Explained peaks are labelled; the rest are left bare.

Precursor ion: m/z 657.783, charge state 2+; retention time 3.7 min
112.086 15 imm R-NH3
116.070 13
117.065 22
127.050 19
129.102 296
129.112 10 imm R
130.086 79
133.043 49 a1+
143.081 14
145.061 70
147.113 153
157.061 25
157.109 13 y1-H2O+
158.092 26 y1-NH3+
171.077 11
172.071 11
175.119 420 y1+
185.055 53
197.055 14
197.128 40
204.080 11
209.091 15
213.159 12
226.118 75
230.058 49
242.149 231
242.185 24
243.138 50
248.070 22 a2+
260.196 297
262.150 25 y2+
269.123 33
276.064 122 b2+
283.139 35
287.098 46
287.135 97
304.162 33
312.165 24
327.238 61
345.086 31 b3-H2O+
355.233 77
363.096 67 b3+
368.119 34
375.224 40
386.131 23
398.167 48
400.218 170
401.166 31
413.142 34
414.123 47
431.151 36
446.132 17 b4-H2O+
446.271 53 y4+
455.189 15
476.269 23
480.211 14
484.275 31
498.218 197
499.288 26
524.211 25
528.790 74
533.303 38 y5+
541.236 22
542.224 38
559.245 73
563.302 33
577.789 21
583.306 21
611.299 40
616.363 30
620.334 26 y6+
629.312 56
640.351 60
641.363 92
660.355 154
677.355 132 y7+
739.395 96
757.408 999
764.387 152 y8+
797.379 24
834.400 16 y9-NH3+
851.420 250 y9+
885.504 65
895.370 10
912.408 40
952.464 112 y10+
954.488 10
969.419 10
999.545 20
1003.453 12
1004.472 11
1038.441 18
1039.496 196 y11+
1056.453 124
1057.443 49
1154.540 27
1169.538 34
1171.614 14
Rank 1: C[Carbamidomethyl]DSTSSGSSALSR
Confidence in the match: 99%
Runners-up: none found
Chemical formula: C48H83N17O24S; Bonds covered: 10 of 12; Order not fixed by the main ion series: C1-D2, A10-L11

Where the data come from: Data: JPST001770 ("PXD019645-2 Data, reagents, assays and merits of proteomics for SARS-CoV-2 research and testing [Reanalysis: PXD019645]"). The peptides result from digestion with trypsin. For these measurements the instrument was Orbitrap Fusion Lumos.